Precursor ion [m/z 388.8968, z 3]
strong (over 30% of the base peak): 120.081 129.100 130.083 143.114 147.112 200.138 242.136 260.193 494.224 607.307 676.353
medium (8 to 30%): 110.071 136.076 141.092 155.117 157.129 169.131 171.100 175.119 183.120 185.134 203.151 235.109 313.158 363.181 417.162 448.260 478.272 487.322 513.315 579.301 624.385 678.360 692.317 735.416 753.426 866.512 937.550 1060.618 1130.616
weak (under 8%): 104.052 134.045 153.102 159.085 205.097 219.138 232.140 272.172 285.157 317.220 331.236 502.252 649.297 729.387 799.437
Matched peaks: 147.112 = y1+ | 260.193 = y2+ | 331.236 = y3+ | 487.322 = y5+ | 624.385 = y6+ | 753.426 = y7+ | 866.512 = y8+ | 937.550 = y9+ | 678.360 = b6+ | 735.416 = y7-H2O+ | 200.138 = a2+ | 110.071 = imm H
Rank 1: NIALEHGVALK
Confidence: 99%
Modified residues: none | Monoisotopic mass: 1163.6663 Da | Explained intensity: 24% | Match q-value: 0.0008 | Measured neutral mass: 1163.669 Da

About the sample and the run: The peptides result from digestion with trypsin.